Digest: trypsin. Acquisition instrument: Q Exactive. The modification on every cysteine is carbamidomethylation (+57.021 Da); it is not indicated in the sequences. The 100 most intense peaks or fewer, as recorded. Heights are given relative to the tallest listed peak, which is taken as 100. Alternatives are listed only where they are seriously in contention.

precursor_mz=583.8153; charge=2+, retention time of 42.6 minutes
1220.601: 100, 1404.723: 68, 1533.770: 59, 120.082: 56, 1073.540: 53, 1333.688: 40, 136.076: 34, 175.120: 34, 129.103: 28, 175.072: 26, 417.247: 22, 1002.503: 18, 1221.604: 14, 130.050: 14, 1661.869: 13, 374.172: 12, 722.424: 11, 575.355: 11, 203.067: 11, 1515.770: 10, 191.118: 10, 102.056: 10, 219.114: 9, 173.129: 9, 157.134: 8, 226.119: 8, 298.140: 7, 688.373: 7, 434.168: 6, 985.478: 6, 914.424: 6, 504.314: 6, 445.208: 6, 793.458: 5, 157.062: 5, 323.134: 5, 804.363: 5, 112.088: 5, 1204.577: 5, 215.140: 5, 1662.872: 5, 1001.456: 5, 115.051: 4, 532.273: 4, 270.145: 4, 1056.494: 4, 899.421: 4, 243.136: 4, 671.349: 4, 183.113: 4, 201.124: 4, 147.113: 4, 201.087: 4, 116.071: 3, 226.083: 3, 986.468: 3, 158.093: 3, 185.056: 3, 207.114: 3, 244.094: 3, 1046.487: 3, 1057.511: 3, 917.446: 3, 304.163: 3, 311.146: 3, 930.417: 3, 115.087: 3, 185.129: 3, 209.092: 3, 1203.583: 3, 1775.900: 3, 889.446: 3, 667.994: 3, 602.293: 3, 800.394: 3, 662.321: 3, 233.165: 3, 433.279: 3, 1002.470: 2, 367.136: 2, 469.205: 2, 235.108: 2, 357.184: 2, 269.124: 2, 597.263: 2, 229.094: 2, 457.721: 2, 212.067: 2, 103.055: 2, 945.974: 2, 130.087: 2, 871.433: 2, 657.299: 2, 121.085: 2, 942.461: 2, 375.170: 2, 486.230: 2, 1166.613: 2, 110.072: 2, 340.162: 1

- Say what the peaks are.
  120.082 [immonium F], 121.085 [immonium F isotope], 129.103 [y(1)-H2O], 130.087 [y(1)-NH3], 136.076 [immonium Y], 147.113 [y(1)], 183.113 [a(2)], 374.172 [b(3)], 433.279 [y(4)], 445.208 [b(4)], 504.314 [y(5)], 575.355 [y(6)], 722.424 [y(7)], 793.458 [y(8)], 1002.503 [b(10)-H2O]

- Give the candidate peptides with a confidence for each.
  - (-17.03)-QVYAFAAGTKK: 0.99
Likely interfering peptide: DSLENNKEAIFAANERDIER/4 at m/z 584.29, with 175.120 [y(1)], 203.067 [b(2)], 304.163 [y(2)], 417.247 [y(3)], 532.273 [y(4)], 688.373 [y(5)], 930.417 [b(8)], 1001.456 [b(9)], 1073.540 [y(9)], 1220.601 [y(10)], 1333.688 [y(11)], 1404.723 [y(12)], 1533.770 [y(13)], 1661.869 [y(14)], 1775.900 [y(15)]